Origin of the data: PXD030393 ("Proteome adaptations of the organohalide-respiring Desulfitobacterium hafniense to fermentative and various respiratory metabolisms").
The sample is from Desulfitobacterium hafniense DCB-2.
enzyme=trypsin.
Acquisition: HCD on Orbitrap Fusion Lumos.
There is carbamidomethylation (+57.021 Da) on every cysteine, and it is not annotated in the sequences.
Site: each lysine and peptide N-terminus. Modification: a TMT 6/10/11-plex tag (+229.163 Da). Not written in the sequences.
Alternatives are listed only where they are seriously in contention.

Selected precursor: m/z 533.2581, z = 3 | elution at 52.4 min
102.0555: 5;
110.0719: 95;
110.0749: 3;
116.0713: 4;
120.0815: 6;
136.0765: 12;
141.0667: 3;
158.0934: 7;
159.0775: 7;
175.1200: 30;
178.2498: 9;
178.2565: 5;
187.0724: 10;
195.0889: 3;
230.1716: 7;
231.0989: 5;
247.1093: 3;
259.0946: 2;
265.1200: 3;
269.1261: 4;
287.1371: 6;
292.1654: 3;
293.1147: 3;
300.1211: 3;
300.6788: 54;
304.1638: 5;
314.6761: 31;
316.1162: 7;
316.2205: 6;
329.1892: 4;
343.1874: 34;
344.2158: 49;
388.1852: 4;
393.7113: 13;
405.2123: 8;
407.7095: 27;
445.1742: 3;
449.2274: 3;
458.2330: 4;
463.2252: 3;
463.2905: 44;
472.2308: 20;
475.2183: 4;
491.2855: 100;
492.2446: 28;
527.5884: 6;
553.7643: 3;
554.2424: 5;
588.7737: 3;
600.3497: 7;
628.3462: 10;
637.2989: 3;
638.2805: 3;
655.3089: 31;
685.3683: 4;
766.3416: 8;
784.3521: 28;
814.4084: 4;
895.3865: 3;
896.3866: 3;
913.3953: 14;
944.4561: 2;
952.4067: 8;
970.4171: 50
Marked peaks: 491.2855: b2+, 110.0719: immonium H, 970.4171: y8+, 344.2158: b1+, 463.2905: a2+, 343.1874: b4++, 655.3089: y5+, 314.6761: b3++, 175.1200: y1+, 784.3521: y6+, 492.2446: y4+, 407.7095: b5++, 472.2308: b6++, 913.3953: y7+, 136.0765: immonium Y, 628.3462: b3+, 187.0724: int(GE), 405.2123: y3+, 952.4067: y8-H2O+, 766.3416: y6-H2O+, 316.1162: int(GEE), 600.3497: a3+, 230.1716: whole tag, 159.0775: int(GE-CO), 158.0934: y1-NH3+, 120.0815: immonium F, 287.1371: y2-NH3+, 316.2205: a1+, 231.0989: int(TQ[Deamidated]), 554.2424: y9++, 102.0555: immonium E, 304.1638: y2+, 685.3683: b4+, 388.1852: y3-NH3+, 814.4084: b5+, 475.2183: y4-NH3+, 896.3866: y7-H2O+ isotope, 195.0889: int(HG), 265.1200: int(EY-CO), 553.7643: b7++, 463.2252: b6-H2O++, 895.3865: y7-H2O+, 637.2989: y5-H2O+, 638.2805: y5-NH3+, 293.1147: int(EY), 259.0946: int(EE)
Proposed peptide: NFHGEEYSTQ[Deamidated]R (0.99)
Formula: C66[13C]4H101N18[15N]O24
Mass error: +9.6 ppm
Share of listed intensity explained: 85%
Backbone bonds with an ion: 10 of 10
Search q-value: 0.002
Protein match: Beta-lactamase domain protein (Dhaf_1187, B8G130)
Protein positions: 21-31
Neutral mass: 1596.752 Da